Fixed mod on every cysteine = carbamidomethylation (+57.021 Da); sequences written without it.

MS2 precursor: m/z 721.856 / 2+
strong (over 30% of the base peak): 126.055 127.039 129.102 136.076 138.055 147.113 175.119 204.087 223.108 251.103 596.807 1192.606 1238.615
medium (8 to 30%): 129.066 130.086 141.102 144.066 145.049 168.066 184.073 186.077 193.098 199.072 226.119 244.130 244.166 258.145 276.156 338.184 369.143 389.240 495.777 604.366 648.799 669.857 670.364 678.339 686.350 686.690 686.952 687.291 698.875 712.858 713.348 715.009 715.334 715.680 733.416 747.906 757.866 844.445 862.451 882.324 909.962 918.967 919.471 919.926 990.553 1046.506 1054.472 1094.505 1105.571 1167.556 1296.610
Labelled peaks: {"147.113": "y1 +K", "276.156": "y2 +E", "389.240": "y3 +L", "604.366": "y5 +SK", "733.416": "y6 +E", "862.451": "y7 +E", "990.553": "y8 +K", "495.777": "y8^2+", "1105.571": "y9 +D", "1192.606": "y10 +S", "596.807": "y10^2+", "678.339": "y11^2+ +Y", "251.103": "b2 +SY", "1054.472": "b9", "1167.556": "b10 +L", "648.799": "b11^2+ +E", "129.102": "y1-18", "130.086": "y1-17", "258.145": "y2-18", "844.445": "y7-18", "223.108": "a2", "713.348": "p-17^2+", "136.076": "Y immonium"}
Proposed peptide: SYSDKEESKLEK
Certainty: 0.99
Modified residues: none
Calculated mass: 1441.6937 Da
Share of listed intensity explained: 44%
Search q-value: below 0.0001
Taxon: Bombyx mori

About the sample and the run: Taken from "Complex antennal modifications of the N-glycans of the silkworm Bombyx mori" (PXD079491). The material is from Bombyx mori. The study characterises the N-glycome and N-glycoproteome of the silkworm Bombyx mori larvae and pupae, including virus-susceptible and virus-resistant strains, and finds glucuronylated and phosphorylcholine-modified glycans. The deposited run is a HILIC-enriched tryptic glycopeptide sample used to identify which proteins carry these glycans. The sample: extract: HILIC glycopeptide enrichment, trypsin in-solution digest. The enzyme used for digestion was trypsin. Mass spectrometer: Q Exactive HF. Fragmentation method: HCD.